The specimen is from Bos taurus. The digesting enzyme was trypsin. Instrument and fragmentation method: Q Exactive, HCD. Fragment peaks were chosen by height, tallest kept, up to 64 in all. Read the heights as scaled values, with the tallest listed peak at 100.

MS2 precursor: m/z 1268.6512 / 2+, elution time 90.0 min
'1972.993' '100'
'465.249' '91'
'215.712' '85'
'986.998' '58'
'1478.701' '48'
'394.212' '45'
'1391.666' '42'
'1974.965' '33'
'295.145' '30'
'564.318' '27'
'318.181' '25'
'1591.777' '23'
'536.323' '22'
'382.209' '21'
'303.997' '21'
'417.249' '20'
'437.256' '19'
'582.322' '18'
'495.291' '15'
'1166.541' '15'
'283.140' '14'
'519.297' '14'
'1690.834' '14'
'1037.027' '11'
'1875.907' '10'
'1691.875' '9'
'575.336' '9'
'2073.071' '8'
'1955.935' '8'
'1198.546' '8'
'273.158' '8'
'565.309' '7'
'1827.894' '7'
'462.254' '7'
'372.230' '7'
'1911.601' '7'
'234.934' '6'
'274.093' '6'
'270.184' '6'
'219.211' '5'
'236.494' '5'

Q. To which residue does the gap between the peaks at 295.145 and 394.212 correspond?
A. The peaks are 99.067 apart, matching valine (V) with residue mass 99.068.

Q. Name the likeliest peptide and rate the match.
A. FFVAVPGQVISPQSGSSGTDLTVDK
Confidence: confident, 99%

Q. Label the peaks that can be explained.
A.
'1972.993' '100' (y20+)
'465.249' '91' (b4+)
'215.712' '85' (?)
'986.998' '58' (y20++)
'1478.701' '48' (y15+)
'394.212' '45' (b3+)
'1391.666' '42' (y14+)
'1974.965' '33' (?)
'295.145' '30' (b2+)
'564.318' '27' (b5+)
'318.181' '25' (internal FVA)
'1591.777' '23' (y16+)
'536.323' '22' (a5+)
'382.209' '21' (internal VPGQ)
'303.997' '21' (?)
'417.249' '20' (internal FVAV)
'437.256' '19' (a4+)
'582.322' '18' (internal PGQVIS)
'495.291' '15' (internal PGQVI)
'1166.541' '15' (y12+)
'283.140' '14' (internal PGQ)
'519.297' '14' (?)
'1690.834' '14' (y17+)
'1037.027' '11' (?)
'1875.907' '10' (y19+)
'1691.875' '9' (?)
'575.336' '9' (y5+)
'2073.071' '8' (?)
'1955.935' '8' (y20-NH3+)
'1198.546' '8' (?)
'273.158' '8' (?)
'565.309' '7' (?)
'1827.894' '7' (?)
'462.254' '7' (y4+)
'372.230' '7' (?)
'1911.601' '7' (?)
'234.934' '6' (?)
'274.093' '6' (?)
'270.184' '6' (?)
'219.211' '5' (?)
'236.494' '5' (?)

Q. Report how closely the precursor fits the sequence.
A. Calculated m/z 1268.6501 implies an error of +0.9 ppm.

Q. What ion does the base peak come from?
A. The identity of the m/z 1972.993 peak is y20+: the last 20 residues (PGQVISPQSGSSGTDLTVDK), charge 1+.

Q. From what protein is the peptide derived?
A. C-Jun-amino-terminal kinase-interacting protein 4 (SPAG9, A0A3Q1NAH5), residues 1227 to 1251.

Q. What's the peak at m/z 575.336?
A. The peak at m/z 575.336 belongs to y5+, i.e. the last 5 residues (LTVDK), charge 1+.